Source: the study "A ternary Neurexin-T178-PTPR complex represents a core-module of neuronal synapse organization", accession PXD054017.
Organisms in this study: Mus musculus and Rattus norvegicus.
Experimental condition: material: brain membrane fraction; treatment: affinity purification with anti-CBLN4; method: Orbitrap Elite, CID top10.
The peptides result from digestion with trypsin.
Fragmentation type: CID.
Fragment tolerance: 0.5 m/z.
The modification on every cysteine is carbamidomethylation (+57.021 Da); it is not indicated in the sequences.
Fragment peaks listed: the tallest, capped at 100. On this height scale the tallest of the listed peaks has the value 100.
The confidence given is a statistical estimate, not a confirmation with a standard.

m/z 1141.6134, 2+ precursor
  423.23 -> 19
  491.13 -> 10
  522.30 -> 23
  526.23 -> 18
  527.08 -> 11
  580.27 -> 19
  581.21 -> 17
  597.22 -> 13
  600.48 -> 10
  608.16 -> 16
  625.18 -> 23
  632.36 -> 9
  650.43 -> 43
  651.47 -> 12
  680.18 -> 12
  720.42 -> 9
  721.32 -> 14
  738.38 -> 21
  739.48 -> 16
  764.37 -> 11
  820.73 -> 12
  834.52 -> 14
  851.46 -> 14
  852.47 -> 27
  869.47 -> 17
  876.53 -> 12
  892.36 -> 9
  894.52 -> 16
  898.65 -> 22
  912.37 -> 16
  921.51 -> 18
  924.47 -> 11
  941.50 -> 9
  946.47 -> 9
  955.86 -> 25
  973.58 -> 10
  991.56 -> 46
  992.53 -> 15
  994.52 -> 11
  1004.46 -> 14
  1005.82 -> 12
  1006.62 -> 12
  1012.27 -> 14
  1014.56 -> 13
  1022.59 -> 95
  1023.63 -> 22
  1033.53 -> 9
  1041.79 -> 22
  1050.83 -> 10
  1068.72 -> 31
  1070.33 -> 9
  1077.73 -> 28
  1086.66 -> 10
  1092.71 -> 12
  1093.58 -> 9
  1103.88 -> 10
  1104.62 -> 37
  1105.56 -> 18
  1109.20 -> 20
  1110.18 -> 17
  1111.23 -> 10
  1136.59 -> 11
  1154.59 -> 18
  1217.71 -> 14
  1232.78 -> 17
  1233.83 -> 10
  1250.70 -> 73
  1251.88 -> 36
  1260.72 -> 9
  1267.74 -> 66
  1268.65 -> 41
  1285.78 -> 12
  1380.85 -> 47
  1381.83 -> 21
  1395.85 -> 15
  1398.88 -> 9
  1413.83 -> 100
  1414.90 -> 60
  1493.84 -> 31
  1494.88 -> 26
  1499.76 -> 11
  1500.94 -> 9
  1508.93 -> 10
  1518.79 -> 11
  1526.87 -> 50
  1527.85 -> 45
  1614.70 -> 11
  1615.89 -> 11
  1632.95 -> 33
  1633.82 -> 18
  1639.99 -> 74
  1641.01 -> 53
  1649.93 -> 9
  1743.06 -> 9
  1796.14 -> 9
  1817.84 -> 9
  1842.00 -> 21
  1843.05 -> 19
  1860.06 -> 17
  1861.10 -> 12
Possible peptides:
- EAATNGVLLYLDKEDKVYLK (0.99)
PTMs: none; Chemical formula: C104H168N24O33; Monoisotopic mass: 2281.2206 Da; Mass error: -3.6 ppm; Bond coverage: 12 of 19; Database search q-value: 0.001; Order not shown by the fragments: E1-A2, A3-N5, G6-V7, L11-D12, E14-D15, Y18-L19
Peak annotations:
ion	m/z
y3	423.23
y4	522.30
b6-H2O	526.23
y5-H2O	632.36
y5	650.43
y5 iso1	651.47
b8-H2O	738.38
y13^2+	820.73
b9-H2O	851.46
b9-NH3	852.47
b9	869.47
y7-H2O	876.53
y7	894.52
y15^2+	898.65
b10-H2O	1014.56
y8	1022.59
y8 iso1	1023.63
y18^2+	1041.79
b19^2+	1068.72
y10	1250.70
y10 iso1	1251.88
b12	1260.72
y11	1413.83
y11 iso1	1414.90
b14-H2O	1499.76
b14-H2O iso1	1500.94
y12	1526.87
y12 iso1	1527.85
b15	1632.95
b15 iso1	1633.82
y13	1639.99
y13 iso1	1641.01
y15	1796.14
b17-H2O	1842.00
b17-H2O iso1	1843.05
b17	1860.06
b17 iso1	1861.10